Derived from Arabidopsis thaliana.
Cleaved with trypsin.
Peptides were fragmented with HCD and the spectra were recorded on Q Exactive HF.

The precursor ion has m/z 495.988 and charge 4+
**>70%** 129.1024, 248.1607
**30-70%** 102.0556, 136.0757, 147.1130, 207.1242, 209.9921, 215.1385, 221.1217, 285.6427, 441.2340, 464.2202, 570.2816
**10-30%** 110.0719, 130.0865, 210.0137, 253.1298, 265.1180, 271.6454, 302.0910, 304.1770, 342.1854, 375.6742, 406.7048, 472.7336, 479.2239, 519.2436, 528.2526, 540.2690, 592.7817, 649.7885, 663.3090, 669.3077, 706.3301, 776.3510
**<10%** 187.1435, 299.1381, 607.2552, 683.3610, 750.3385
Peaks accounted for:
- y_1, 147.1130
- y_2, 248.1607
- y_4, 540.2690
- y_5, 669.3077
- y_10^2, 649.7885
- y_11^2, 706.3301
- b_2, 304.1770
- b_3, 441.2340
- b_3^2, 221.1217
- b_4, 570.2816
- b_4^2, 285.6427
- b_5, 683.3610
- b_5^2, 342.1854
- b_6^2, 406.7048
- b_7^2, 464.2202
- b_8^2, 528.2526
- b_9^2, 592.7817
- y_1-H2O, 129.1024
- y_1-NH3, 130.0865
- b_8-H2O^2, 519.2436
- imm. E, 102.0556
- imm. H, 110.0719
- imm. Y, 136.0757
Leading candidate: RFHELEDQEKEYETK
Confidence: near certain
Intensity explained: 73%
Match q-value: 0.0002
Residues whose order the peaks leave open: R1-F2, Y12-E13